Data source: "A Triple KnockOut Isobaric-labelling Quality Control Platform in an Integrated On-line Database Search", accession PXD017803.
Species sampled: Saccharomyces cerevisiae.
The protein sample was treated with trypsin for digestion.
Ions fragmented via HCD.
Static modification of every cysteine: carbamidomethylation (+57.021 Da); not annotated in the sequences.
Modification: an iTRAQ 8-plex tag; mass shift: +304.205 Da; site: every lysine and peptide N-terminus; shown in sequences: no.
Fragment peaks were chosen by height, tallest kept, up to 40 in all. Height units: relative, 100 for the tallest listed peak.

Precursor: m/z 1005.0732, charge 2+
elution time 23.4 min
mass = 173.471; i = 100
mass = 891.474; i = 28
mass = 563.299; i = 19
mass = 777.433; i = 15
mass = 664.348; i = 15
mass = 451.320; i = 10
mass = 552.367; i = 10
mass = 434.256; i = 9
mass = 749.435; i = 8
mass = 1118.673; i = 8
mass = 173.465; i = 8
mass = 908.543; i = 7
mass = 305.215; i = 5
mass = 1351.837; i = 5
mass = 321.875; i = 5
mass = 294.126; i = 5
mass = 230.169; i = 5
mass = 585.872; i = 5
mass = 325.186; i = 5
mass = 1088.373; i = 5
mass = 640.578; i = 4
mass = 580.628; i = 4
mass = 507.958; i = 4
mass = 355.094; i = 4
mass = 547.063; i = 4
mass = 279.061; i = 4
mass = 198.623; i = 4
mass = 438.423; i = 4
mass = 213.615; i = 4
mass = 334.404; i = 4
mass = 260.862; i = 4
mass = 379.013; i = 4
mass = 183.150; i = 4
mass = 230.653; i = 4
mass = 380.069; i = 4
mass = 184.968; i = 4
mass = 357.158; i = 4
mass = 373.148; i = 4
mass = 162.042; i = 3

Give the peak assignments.
y1	451.320
y2	552.367
y5	908.543
y7	1118.673
b1	434.256
b2	563.299
b3	664.348
b4	777.433
b5	891.474
a4	749.435
int. LNP	325.186
cleaved tag	305.215

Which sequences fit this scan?
* EETLNPIIQDTK (confident, 99%)

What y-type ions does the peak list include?
y1, y2, y5 and y7.